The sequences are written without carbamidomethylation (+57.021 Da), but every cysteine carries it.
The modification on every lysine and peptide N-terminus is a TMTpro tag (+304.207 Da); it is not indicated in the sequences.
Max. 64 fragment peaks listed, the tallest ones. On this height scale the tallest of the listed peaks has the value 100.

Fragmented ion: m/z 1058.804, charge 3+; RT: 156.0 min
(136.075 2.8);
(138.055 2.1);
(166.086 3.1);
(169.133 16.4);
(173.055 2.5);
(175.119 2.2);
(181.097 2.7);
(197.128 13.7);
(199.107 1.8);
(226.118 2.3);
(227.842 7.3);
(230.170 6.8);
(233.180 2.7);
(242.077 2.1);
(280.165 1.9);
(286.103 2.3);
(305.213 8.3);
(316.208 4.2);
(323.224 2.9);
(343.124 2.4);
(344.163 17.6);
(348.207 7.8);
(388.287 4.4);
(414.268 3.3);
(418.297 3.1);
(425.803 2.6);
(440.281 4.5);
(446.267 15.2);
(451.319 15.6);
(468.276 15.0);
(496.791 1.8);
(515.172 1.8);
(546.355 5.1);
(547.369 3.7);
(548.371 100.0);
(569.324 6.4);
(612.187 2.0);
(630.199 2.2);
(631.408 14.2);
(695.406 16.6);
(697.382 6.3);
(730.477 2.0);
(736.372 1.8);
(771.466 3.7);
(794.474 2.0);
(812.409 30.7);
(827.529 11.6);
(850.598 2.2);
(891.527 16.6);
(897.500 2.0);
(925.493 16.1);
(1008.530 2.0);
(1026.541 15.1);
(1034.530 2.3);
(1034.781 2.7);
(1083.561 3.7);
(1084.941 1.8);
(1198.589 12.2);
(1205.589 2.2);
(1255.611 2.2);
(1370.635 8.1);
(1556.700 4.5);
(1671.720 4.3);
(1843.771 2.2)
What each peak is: 136.075 -> imm. Y | 169.133 -> internal-PV-28 | 173.055 -> internal-GD | 181.097 -> internal-TP-18 | 197.128 -> internal-PV | 199.107 -> internal-TP | 305.213 -> tag ion | 316.208 -> y3-64^2+ | 344.163 -> internal-PVM[Oxidation] | 348.207 -> y3^2+ | 414.268 -> y5-64^2+ | 440.281 -> a1 | 446.267 -> y5^2+ | 451.319 -> y1 | 468.276 -> b1 | 496.791 -> y6^2+ | 548.371 -> y2 | 569.324 -> b2 | 631.408 -> y3-64 | 695.406 -> y3 | 697.382 -> b3 | 730.477 -> y4-64 | 794.474 -> y4 | 812.409 -> b4 | 827.529 -> y5-64 | 891.527 -> y5 | 897.500 -> a5 | 925.493 -> b5 | 1008.530 -> b6-18 | 1026.541 -> b6 | 1083.561 -> b7 | 1198.589 -> b8 | 1255.611 -> b9 | 1370.635 -> b10 | 1556.700 -> b12 | 1671.720 -> b13 | 1843.771 -> b15
Proposed peptides:
- YTQDLTGDGDGEDGDGS[Phospho]DTPVM[Oxidation]PK: moderate, 65%
- YTQDLTGDGDGEDGDGSDT[Phospho]PVM[Oxidation]PK: very low, 35%
Positional isomers that this scan does not fully resolve.
Source protein: DNA (cytosine-5)-methyltransferase 3B (DNMT3B, Q9UBC3) | Protein positions: 66-89

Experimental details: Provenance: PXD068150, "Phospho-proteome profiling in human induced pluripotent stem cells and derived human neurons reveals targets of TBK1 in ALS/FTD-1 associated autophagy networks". The material is from Homo sapiens. Experimental condition: method: TMTpro 18-plex, Orbitrap HCD MS2. The sample was digested using trypsin. Ions fragmented via HCD.